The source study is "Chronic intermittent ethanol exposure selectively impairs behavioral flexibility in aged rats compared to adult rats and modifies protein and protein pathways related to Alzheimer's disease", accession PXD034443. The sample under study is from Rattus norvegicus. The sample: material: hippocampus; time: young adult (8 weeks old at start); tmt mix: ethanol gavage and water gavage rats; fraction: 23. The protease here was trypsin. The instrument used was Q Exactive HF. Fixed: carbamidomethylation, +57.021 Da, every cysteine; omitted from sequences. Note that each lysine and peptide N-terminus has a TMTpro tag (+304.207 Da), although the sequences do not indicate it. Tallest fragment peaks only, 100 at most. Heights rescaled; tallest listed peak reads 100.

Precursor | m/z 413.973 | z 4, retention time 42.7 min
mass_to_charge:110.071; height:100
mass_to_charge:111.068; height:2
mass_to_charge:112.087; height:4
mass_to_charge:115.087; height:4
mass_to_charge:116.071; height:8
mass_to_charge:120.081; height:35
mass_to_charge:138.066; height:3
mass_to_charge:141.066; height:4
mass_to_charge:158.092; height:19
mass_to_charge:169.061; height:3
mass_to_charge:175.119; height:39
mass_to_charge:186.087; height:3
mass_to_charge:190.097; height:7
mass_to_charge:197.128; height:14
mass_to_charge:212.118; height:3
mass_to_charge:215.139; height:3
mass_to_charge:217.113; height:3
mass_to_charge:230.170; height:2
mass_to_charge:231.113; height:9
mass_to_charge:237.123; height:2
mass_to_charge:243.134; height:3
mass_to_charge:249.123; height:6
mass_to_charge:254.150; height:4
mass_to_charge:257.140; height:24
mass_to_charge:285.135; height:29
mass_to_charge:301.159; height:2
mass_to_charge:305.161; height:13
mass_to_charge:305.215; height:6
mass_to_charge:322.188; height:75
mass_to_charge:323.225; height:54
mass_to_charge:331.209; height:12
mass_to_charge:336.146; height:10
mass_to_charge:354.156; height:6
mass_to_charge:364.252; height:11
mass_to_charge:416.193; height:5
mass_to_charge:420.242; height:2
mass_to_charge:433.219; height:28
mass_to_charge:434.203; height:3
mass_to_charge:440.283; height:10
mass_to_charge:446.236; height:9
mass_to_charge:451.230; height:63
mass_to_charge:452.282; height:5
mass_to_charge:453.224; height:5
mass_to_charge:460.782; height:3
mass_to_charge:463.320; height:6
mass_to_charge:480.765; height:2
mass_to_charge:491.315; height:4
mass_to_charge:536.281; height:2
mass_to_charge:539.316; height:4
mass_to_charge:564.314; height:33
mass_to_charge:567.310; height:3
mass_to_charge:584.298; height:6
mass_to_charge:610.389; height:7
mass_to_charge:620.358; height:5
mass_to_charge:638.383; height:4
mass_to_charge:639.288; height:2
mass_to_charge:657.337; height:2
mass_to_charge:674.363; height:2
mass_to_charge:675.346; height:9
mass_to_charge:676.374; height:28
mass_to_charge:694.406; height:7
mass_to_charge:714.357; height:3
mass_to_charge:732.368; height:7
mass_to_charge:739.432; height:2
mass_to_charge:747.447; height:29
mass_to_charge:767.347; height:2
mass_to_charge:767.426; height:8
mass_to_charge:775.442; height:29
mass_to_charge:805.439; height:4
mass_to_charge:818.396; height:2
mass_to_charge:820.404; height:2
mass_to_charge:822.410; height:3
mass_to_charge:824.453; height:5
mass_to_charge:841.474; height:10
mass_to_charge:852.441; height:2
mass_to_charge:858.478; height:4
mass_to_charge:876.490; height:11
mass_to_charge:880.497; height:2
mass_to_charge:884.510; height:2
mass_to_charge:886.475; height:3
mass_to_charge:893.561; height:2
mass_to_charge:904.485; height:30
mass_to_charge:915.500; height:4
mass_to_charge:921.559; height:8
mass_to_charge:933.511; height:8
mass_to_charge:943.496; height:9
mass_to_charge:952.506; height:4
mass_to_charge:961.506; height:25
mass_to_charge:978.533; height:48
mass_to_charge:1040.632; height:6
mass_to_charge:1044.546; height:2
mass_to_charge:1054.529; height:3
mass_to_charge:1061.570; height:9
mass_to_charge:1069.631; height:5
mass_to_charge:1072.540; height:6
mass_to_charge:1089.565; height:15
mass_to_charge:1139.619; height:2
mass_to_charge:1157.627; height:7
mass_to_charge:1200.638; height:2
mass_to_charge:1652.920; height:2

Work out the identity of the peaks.
110.071 = imm H | 322.188 = y2 | 451.230 = y3 | 175.119 = y1 | 120.081 = imm F | 564.314 = y4 | 904.485 = b5 | 775.442 = b4 | 747.447 = a4 | 433.219 = y3-H2O | 676.374 = b3 | 961.506 = b6 | 158.092 = y1-NH3 | 1089.565 = b7 | 305.161 = y2-NH3 | 876.490 = a5 | 675.346 = y5-NH3 | 943.496 = b6-H2O | 1061.570 = a7 | 933.511 = a6 | 732.368 = y6-NH3 | 1072.540 = b7-NH3 | 305.215 = whole tag | 112.087 = imm R-NH3 | 215.139 = internal LE-CO | 886.475 = b5-H2O | 243.134 = internal LE | 434.203 = y3-NH3 | 217.113 = y3-H2O^2 | 186.087 = internal GQ | 674.363 = y5-H2O | 536.281 = b7-H2O^2

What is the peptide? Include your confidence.
  HFSVEGQLEFR (firm)

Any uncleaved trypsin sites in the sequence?
None present.